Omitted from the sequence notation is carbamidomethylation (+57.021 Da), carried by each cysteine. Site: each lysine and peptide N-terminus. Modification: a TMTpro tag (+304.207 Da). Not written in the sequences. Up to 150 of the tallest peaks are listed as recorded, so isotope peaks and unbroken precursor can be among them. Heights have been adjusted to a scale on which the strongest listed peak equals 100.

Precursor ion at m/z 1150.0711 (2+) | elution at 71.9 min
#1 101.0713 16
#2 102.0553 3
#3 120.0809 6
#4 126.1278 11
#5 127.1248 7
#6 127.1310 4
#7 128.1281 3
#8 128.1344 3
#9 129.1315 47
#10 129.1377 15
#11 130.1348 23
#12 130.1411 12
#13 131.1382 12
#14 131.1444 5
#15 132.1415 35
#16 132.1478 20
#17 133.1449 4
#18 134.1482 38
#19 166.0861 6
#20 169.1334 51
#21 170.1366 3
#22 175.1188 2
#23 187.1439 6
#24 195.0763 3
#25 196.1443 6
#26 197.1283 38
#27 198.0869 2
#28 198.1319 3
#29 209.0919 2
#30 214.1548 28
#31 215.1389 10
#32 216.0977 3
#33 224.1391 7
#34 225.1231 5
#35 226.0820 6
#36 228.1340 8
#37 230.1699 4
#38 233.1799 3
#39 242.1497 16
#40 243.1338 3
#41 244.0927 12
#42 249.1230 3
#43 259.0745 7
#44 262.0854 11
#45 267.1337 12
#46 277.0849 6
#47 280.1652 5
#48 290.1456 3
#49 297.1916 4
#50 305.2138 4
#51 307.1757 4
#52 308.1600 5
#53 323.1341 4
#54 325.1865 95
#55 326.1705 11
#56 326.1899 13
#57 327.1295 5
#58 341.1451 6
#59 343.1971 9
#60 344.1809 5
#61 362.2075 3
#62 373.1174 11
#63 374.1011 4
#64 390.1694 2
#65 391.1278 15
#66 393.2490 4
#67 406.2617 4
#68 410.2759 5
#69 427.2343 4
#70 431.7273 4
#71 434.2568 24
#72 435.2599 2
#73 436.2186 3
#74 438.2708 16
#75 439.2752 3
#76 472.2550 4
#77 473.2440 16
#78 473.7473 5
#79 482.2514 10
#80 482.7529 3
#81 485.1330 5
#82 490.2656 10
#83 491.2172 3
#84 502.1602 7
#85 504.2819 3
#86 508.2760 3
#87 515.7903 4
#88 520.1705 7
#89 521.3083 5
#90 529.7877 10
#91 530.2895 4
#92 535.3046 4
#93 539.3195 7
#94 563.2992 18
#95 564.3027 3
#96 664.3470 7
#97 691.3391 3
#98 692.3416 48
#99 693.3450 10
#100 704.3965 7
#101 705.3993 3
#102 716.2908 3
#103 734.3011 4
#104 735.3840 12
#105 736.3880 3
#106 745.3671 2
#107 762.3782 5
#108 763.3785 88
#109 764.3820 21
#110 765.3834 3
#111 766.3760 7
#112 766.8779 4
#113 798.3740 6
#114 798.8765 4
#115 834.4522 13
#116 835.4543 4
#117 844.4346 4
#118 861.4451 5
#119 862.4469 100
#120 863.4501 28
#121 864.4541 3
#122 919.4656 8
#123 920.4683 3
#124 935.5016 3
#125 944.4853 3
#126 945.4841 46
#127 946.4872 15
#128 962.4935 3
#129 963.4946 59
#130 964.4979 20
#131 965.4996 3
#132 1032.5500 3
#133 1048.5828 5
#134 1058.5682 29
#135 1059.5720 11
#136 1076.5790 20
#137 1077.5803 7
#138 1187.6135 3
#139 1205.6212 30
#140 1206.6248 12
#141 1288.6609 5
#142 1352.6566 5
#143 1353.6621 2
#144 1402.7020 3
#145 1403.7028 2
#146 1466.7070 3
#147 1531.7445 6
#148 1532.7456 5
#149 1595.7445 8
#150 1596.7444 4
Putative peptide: EEEAVTIEM[Oxidation]NEPVQLTF [secure, 99%]
Mods: oxidation on M9
Theoretical neutral mass: 2298.1262 Da
Precursor mass error: +0.6 ppm
Share of listed intensity explained: 87%
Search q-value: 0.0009
Source protein: Proliferating cell nuclear antigen (PCNA, P12004)
Species: Homo sapiens
Peptide ends: one end was not made by the enzyme
Stretches of unproven order: P12-V13, Q14-L15
Matched peaks:
m/z 862.4469: b5
m/z 325.1865: int PVQ
m/z 763.3785: b4
m/z 963.4946: b6
m/z 169.1334: int PV-CO
m/z 692.3416: b3
m/z 129.1315: reporter
m/z 945.4841: b6-H2O
m/z 134.1482: reporter
m/z 197.1283: int PV
m/z 132.1415: reporter
m/z 1205.6212: b8
m/z 1058.5682: b7-H2O
m/z 863.4501: b5 isotope
m/z 214.1548: int QL-CO
m/z 434.2568: b1
m/z 130.1348: reporter
m/z 764.3820: b4 isotope
m/z 132.1478: reporter
m/z 1076.5790: b7
m/z 964.4979: b6 isotope
m/z 563.2992: b2
m/z 242.1497: int QL
m/z 101.0713: Q immonium
m/z 438.2708: int PVQL
m/z 129.1377: reporter
m/z 946.4872: b6-H2O isotope
m/z 391.1278: int EM[Oxidation]N
m/z 834.4522: a5
m/z 326.1899: int PVQ isotope
m/z 1206.6248: b8 isotope
m/z 131.1382: reporter
m/z 130.1411: reporter
m/z 244.0927: int NE
m/z 267.1337: y2
m/z 735.3840: a4
m/z 1059.5720: b7-H2O isotope
m/z 326.1705: int EPV
m/z 262.0854: int M[Oxidation]N
m/z 126.1278: reporter
m/z 373.1174: int EM[Oxidation]N-H2O
m/z 490.2656: y4-H2O
m/z 215.1389: int TI
m/z 693.3450: b3 isotope
m/z 343.1971: int QLT
m/z 228.1340: int VQ
m/z 1595.7445: b11
m/z 1077.5803: b7 isotope
m/z 259.0745: int EM[Oxidation]-H2O
m/z 539.3195: int PVQLT
m/z 520.1705: int EM[Oxidation]NE
m/z 664.3470: a3
m/z 127.1248: reporter
m/z 704.3965: y6
m/z 187.1439: int TI-CO
m/z 277.0849: int EM[Oxidation]
m/z 1531.7445: b11-CH4SO
m/z 226.0820: int NE-H2O
m/z 120.0809: F immonium
m/z 341.1451: int NEP
m/z 166.0861: y1
m/z 225.1231: int IE-H2O
m/z 1048.5828: a7
m/z 344.1809: int TIE
m/z 131.1444: reporter
m/z 1288.6609: b9-CH4SO
m/z 1532.7456: b11-CH4SO isotope
m/z 1352.6566: b9
m/z 308.1600: int EPV-H2O
m/z 133.1449: reporter
m/z 406.2617: a1
m/z 844.4346: b5-H2O
m/z 305.2138: whole tag
m/z 1596.7444: b11 isotope
m/z 323.1341: int NEP-H2O
m/z 535.3046: a2
m/z 835.4543: a5 isotope
m/z 127.1310: reporter
m/z 198.1319: int PV isotope
m/z 1402.7020: b10-CH4SO
m/z 216.0977: int NE-CO
m/z 439.2752: int PVQL isotope
m/z 1187.6135: b8-H2O
m/z 170.1366: int PV-CO isotope
m/z 935.5016: a6
m/z 249.1230: y2-H2O
m/z 128.1344: reporter
m/z 1466.7070: b10
m/z 128.1281: reporter
m/z 864.4541: b5 2nd isotope
m/z 965.4996: b6 2nd isotope
m/z 508.2760: y4
m/z 736.3880: a4 isotope
m/z 102.0553: E immonium
m/z 362.2075: y3-H2O
m/z 564.3027: b2 isotope
m/z 491.2172: int TIEM[Oxidation]
m/z 765.3834: b4 2nd isotope
m/z 243.1338: int IE
m/z 705.3993: y6 isotope
m/z 1403.7028: b10-CH4SO isotope
m/z 390.1694: int IEM[Oxidation]
m/z 435.2599: b1 isotope
m/z 745.3671: b4-H2O
m/z 1353.6621: b9 isotope

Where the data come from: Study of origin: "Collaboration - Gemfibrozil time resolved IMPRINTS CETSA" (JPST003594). The sample is from Homo sapiens. The sample: strain: PC3; fraction: 18. Enzyme used for proteolysis: trypsin. Recorded with HCD fragmentation (instrument: Q Exactive).